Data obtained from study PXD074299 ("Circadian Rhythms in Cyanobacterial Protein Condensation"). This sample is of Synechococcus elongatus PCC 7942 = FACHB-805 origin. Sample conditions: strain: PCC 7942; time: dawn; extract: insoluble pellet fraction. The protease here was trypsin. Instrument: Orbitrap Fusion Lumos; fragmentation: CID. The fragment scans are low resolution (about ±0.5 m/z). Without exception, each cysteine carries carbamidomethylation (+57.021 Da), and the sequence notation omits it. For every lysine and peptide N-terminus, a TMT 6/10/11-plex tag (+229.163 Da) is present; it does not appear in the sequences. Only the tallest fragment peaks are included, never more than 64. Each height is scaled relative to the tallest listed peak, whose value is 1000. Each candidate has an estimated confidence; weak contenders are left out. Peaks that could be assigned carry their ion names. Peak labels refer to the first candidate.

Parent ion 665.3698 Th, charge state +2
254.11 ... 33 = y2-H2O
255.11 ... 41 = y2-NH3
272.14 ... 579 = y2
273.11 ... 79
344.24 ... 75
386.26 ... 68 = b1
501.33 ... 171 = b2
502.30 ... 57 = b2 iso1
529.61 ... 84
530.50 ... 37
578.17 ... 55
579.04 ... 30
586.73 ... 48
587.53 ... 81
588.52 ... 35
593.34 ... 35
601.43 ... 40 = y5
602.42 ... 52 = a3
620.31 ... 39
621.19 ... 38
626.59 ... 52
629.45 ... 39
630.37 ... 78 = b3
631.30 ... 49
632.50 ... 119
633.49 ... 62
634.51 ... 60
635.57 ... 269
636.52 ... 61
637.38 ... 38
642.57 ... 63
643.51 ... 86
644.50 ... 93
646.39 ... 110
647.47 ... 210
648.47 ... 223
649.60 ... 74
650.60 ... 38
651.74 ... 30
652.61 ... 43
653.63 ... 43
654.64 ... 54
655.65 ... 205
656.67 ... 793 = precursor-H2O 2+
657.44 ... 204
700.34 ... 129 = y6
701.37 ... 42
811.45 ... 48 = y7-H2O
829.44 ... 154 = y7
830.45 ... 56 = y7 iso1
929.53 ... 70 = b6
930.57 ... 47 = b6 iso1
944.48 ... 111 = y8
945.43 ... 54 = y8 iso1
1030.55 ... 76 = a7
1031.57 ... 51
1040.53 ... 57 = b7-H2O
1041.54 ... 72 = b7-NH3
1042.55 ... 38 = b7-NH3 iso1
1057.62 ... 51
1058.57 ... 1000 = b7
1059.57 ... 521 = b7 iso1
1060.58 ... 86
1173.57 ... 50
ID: RDEVSLEPR [99%]
PTMs: only the fixed ones; Molecular formula: C53[13C]4H97N16[15N]O19; Error: -0.1 ppm; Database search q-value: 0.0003; Precursor neutral mass: 1328.725 Da